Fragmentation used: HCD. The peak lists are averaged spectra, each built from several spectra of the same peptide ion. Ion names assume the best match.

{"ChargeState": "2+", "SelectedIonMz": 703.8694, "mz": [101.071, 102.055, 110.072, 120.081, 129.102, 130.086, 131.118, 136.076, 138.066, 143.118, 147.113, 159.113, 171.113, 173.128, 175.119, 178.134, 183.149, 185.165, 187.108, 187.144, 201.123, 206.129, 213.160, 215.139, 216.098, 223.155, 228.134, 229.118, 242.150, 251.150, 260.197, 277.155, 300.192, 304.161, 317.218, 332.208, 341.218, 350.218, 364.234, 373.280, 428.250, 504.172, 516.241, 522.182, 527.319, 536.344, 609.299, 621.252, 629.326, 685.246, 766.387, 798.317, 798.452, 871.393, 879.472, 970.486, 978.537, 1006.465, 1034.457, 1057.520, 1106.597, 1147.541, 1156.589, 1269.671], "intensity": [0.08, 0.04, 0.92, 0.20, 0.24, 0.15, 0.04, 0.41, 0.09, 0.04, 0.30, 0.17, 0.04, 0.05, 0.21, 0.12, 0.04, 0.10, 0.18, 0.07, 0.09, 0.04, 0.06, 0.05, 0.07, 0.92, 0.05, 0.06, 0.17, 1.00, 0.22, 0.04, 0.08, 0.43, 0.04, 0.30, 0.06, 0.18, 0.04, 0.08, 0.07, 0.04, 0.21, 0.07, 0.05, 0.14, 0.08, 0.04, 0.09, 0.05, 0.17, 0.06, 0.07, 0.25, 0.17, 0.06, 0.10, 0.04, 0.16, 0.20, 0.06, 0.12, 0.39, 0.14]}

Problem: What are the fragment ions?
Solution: 147.113 (y1); 260.197 (y2); 373.280 (y3); 536.344 (y4); 970.486 (y8); 1057.520 (y9); 1156.589 (y10); 1269.671 (y11); 251.150 (b2); 350.218 (b3); 609.299 (b6); 871.393 (b8); 1034.457 (b9); 1147.541 (b10); 129.102 (y1-H2O); 130.086 (y1-NH3); 332.208 (b3-H2O); 223.155 (a2); 1006.465 (a9); 159.113 (internal-VS-CO); 185.165 (internal-LV-CO); 187.108 (internal-VS); 213.160 (internal-LV); 277.155 (internal-YL); 300.192 (internal-LVS); 110.072 (immonium H); 120.081 (immonium F); 136.076 (immonium Y)

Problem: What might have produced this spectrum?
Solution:
1. HLVSGDFDYLLK 99%

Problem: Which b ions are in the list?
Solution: b2, b3, b6, b8, b9 and b10.

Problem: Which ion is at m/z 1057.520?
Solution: For m/z 1057.520, the assignment is y9: the last 9 residues (SGDFDYLLK), charge 1+.

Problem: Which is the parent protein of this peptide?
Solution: Leucine-responsive regulatory protein (lrp, P0ACJ0), residues 107 to 118.